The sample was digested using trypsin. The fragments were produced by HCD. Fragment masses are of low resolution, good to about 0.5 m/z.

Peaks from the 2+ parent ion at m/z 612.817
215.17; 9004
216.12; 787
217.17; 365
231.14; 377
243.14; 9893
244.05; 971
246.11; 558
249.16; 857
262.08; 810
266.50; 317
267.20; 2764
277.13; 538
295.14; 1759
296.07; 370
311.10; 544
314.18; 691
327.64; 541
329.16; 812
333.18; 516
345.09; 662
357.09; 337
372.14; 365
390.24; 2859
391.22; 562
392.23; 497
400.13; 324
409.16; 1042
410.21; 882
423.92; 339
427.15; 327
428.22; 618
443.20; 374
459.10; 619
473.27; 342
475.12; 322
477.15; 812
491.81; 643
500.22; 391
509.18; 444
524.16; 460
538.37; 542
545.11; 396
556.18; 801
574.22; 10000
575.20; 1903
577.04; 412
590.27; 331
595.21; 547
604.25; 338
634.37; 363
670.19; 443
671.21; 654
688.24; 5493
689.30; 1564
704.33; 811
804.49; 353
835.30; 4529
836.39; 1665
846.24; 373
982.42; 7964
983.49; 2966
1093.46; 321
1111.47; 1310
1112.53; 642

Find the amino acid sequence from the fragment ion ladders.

Taking the precursor at m/z 612.817 with its charge of 2+, we get a neutral mass of 1223.619 Da.

y series, C-terminal residue first, counted from water plus a proton (19.018):
y2 246.11: +227.09 = maybe A + R, or K/Q + V, or L/I + N; order not shown
y3 333.18: +87.07 = S
y5 477.15: +143.97 = maybe G + S; order not shown
y6 574.22: +97.07 = P
y7 688.24: +114.02 = N
y9 982.42: +294.18 = maybe F + F, or F + M(+15.99), or M + Y, or M(+15.99) + M(+15.99); order not shown
y10 1111.47: +129.05 = E
End of the y ladder to MH+: 113.16 = L/I

The steps fix LE[gap 294.18]NP[gap 143.97]S[gap 227.09], where a mass stands for residues that they leave open. Leu and Ile weigh the same, so both are written L.

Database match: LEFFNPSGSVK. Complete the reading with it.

- FF: calculated 294.137, observed 294.18
- SG: calculated 144.053, observed 143.97
- VK: calculated 227.163, observed 227.09
The whole peptide comes to 1223.619 Da, against 1223.619 measured.

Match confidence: firm, 99%
Annotation:
215.17 a2
243.14 b2
246.11 y2
333.18 y3
390.24 y4 or b3
409.16 y8-H2O²⁺
459.10 y5-H2O
477.15 y5
491.81 y9²⁺
509.18 a4
556.18 y10²⁺ or y6-H2O
574.22 y6
575.20 y6+i
670.19 y7-H2O
671.21 y7-NH3
688.24 y7
689.30 y7+i
835.30 y8 or b7
982.42 y9
983.49 y9+i
1093.46 y10-H2O
1111.47 y10
1112.53 y10+i